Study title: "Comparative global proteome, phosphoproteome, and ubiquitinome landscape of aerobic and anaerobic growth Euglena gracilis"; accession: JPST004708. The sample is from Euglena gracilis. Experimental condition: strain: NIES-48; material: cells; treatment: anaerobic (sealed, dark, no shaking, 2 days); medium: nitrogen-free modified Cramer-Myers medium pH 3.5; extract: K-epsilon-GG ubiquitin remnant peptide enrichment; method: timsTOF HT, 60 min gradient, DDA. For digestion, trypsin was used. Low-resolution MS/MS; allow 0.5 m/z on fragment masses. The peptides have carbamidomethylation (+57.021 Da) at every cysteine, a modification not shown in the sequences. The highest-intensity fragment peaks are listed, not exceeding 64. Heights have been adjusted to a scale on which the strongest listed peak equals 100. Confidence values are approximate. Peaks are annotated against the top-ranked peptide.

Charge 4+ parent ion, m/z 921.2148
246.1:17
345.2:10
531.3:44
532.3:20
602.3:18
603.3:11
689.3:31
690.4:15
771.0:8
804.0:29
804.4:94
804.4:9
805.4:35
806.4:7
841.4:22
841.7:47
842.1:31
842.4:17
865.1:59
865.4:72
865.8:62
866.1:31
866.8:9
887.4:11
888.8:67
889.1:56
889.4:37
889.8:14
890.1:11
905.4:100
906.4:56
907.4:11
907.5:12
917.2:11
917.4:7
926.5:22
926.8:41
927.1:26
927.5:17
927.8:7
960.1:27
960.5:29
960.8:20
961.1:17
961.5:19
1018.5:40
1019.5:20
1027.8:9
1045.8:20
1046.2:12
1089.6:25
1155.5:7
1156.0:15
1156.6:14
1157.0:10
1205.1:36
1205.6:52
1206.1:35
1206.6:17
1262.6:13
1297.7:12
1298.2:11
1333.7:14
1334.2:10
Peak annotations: 246.1 [y2 +AR] | 345.2 [y3 +V] | 531.3 [y4 +W] | 602.3 [y5 +A] | 689.3 [y6 +S] | 804.4 [y7 +D] | 905.4 [y8 +T] | 1018.5 [y9 +I] | 1089.6 [y10 +A] | 1156.0 [b21²⁺] | 771.0 [b21³⁺] | 1205.1 [b22²⁺ +V] | 804.0 [b22³⁺] | 865.4 [b24³⁺ +LA] | 888.8 [b25³⁺ +A] | 926.8 [b26³⁺ +I] | 960.5 [b27³⁺ +T] | 1027.8 [b29³⁺ +DS] | 887.4 [y8-H2O] | 841.4 [y24³⁺ or b23³⁺] | 532.3 [y4 isotope] | 690.4 [y6 isotope] | 906.4 [y8 isotope] | 1019.5 [y9 isotope]
Interpretation: WDAHYGFGNIAVIATNIEHEAVLAAITDSAWVAR
Confidence: 90%
Also possible: nothing close
Chemical formula: C168H249N45O49
Error: -2.0 ppm
Matched intensity: 49%
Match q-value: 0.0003
Neutral mass: 3680.830 Da
Order not fixed by the main ion series: W1-A21, L23-A24, A33-R34